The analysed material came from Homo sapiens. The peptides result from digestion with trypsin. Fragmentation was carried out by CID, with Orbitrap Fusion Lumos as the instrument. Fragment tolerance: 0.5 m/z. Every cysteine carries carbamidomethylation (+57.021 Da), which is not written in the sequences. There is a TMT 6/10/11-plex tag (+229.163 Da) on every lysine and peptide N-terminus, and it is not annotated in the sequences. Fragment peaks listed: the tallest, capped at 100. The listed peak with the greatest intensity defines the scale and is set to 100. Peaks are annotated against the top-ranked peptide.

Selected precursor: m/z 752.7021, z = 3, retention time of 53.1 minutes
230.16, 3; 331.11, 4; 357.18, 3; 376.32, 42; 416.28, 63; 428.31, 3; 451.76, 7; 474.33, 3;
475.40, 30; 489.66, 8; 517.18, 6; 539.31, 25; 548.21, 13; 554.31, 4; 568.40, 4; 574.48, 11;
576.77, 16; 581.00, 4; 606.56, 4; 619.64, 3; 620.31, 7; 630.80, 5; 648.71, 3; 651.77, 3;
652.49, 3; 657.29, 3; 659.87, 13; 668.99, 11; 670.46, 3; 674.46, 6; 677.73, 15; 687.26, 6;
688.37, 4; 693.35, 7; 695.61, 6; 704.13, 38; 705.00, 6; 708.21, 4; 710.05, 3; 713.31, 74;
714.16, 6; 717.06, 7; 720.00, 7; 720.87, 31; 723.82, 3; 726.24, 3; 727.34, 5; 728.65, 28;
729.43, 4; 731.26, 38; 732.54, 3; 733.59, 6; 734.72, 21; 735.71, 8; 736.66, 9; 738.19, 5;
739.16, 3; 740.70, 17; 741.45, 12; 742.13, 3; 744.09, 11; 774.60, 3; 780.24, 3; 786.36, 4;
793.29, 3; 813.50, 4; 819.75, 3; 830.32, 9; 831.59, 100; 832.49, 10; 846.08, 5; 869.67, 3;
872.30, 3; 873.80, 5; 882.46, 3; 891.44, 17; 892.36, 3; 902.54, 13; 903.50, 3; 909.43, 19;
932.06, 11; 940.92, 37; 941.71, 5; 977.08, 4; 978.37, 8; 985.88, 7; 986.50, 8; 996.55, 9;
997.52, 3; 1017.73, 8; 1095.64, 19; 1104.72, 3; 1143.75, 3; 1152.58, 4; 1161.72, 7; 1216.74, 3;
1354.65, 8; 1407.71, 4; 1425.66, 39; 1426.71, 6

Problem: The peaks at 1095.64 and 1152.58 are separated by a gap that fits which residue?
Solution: The interval measures 56.94 and matches glycine (G), residue mass 57.02.

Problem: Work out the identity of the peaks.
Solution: {"y5": 831.59, "b12 2+": 713.31, "y5 2+": 416.28, "y1": 376.32, "b12": 1425.66, "b16 2+": 940.92, "y2": 475.40, "b8-H2O 2+": 539.31, "b6": 909.43, "b8": 1095.64, "b6-H2O or b15 2+": 891.44, "b9 2+": 576.77, "b11 2+": 677.73, "y6": 902.54, "b8 2+": 548.21, "b16-H2O 2+": 932.06, "b11-H2O 2+": 668.99, "y3": 574.48, "y5 isotope": 832.49, "b7": 996.55, "b11": 1354.65, "y7": 1017.73, "b4": 693.35, "y9": 1161.72, "b10 2+": 620.31, "b12 isotope": 1426.71, "y11 2+": 674.46, "b9": 1152.58, "y5-H2O": 813.50, "y6 isotope": 903.50, "b2-H2O": 474.33, "b7 isotope": 997.52, "y8": 1104.72}

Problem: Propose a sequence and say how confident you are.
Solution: DM[Oxidation]NSSESVGSDAPCVVK
Reliability: 99%
Could also be: none in contention

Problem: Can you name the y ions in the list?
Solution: y1, y2, y3, y5, y6, y7, y8, y9 and y11.